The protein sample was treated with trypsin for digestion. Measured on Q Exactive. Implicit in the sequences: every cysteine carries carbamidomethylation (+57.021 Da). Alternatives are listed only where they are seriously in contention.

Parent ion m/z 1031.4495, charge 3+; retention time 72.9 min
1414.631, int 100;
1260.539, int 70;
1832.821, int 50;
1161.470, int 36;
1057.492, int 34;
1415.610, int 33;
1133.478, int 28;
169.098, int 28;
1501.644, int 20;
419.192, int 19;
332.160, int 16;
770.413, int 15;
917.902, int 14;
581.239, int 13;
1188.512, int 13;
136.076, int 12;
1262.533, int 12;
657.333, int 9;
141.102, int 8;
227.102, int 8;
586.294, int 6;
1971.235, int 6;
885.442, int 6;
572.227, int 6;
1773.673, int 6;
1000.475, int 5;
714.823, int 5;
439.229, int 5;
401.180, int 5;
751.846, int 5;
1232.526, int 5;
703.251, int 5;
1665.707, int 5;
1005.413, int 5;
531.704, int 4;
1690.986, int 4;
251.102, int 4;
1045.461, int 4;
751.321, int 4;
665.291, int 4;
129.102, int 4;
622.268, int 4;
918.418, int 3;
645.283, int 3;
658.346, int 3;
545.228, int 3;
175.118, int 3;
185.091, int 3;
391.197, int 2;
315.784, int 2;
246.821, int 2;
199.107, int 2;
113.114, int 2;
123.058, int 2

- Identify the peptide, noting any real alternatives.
  YCNQHGSGTGVVPAYSPEMGDDLAFYTR, probability 90%

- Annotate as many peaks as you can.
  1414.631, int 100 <y12>;
1260.539, int 70 <b12>;
1832.821, int 50 <y16>;
1161.470, int 36 <b11>;
1057.492, int 34 <y9>;
1415.610, int 33 <unknown>;
1133.478, int 28 <a11>;
169.098, int 28 <internal-PA>;
1501.644, int 20 <y13>;
419.192, int 19 <internal-PAYS>;
332.160, int 16 <internal-PAY>;
770.413, int 15 <y6>;
917.902, int 14 <unknown>;
581.239, int 13 <b11^2>;
1188.512, int 13 <y10>;
136.076, int 12 <Imm-Y>;
1262.533, int 12 <unknown>;
657.333, int 9 <y5>;
141.102, int 8 <internal-PA-CO>;
227.102, int 8 <internal-PE>;
586.294, int 6 <y4>;
1971.235, int 6 <unknown>;
885.442, int 6 <y7>;
572.227, int 6 <b11-H2O^2>;
1773.673, int 6 <unknown>;
1000.475, int 5 <y8>;
714.823, int 5 <b14^2>;
439.229, int 5 <y3>;
401.180, int 5 <unknown>;
751.846, int 5 <unknown>;
1232.526, int 5 <unknown>;
703.251, int 5 <b5>;
1665.707, int 5 <unknown>;
1005.413, int 5 <unknown>;
531.704, int 4 <b10^2>;
1690.986, int 4 <unknown>;
251.102, int 4 <internal-YS>;
1045.461, int 4 <unknown>;
751.321, int 4 <y13^2>;
665.291, int 4 <unknown>;
129.102, int 4 <unknown>;
622.268, int 4 <b12-NH3^2>;
918.418, int 3 <unknown>;
645.283, int 3 <internal-PAYSPE>;
658.346, int 3 <unknown>;
545.228, int 3 <unknown>;
175.118, int 3 <y1>;
185.091, int 3 <internal-SP>;
391.197, int 2 <unknown>;
315.784, int 2 <unknown>;
246.821, int 2 <unknown>;
199.107, int 2 <internal-PE-CO>;
113.114, int 2 <unknown>;
123.058, int 2 <unknown>

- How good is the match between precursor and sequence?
  Error -5.6 ppm vs. calculated m/z 1031.4553.

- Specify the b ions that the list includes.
  b5, b10, b11, b12 and b14.

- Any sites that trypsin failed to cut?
  No missed sites.